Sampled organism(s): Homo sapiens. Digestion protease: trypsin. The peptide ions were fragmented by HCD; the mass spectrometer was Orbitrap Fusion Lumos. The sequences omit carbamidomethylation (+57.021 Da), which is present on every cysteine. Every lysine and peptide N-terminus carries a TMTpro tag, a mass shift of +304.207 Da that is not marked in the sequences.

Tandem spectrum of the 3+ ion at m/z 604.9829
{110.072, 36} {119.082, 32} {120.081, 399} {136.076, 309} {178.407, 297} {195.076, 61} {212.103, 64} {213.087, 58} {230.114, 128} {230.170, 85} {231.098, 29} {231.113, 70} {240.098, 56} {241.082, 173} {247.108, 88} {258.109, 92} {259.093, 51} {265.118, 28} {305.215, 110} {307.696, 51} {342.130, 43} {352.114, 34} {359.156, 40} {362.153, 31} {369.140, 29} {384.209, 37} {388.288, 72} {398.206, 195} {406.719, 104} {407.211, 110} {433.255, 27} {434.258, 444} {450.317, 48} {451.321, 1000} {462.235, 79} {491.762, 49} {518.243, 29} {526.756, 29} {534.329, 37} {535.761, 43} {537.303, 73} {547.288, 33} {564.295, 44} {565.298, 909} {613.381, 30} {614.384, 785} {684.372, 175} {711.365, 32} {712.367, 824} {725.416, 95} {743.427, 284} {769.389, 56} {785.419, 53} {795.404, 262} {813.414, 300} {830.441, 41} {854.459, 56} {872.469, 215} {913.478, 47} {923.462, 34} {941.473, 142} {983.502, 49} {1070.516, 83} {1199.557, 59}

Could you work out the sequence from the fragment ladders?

Since the precursor at m/z 604.9829 has charge 3+, its neutral mass is 1811.927 Da.

y ladder as read from the C-terminus, with water plus a proton (19.018) as the base:
y1 451.321: +432.303 = K(+304.21)
y2 614.384: +163.063 = Y
y3 743.427: +129.043 = E
y4 872.469: +129.042 = E
Interval from the last y ion to the full peptide (MH+): 940.47 = an open gap

b ladder from the N-terminus, baseline proton = 1.007:
b1 434.258: +433.251 = E with the terminal +304.21
b2 565.298: +131.040 = M
b3 712.367: +147.069 = F
b4 813.414: +101.047 = T
b5 941.473: +128.059 = Q
b6 1070.516: +129.043 = E
b7 1199.557: +129.041 = E
Final b -> MH+ less water: 595.37 = maybe K(+304.21) + Y; order not shown

Result: EMFTQEEYK, 1811.926 Da (calculated).

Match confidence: very strong, 99%
Fragment matches: {"120.08": "F immonium", "136.08": "Y immonium", "212.10": "TQ-H2O internal", "230.11": "TQ internal", "231.10": "EE-CO internal", "240.10": "QE-H2O internal", "241.08": "EE-H2O internal", "258.11": "QE internal", "259.09": "EE internal", "305.22": "whole tag", "307.70": "y2++", "359.16": "TQE internal", "434.26": "b1", "451.32": "y1", "491.76": "y5-H2O++", "537.30": "a2", "547.29": "b2-H2O", "565.30": "b2", "614.38": "y2", "684.37": "a3", "712.37": "b3", "725.42": "y3-H2O", "743.43": "y3", "785.42": "a4", "795.40": "b4-H2O", "813.41": "b4", "854.46": "y4-H2O", "872.47": "y4", "913.48": "a5", "923.46": "b5-H2O", "941.47": "b5", "983.50": "y5-NH3", "1070.52": "b6", "1199.56": "b7"}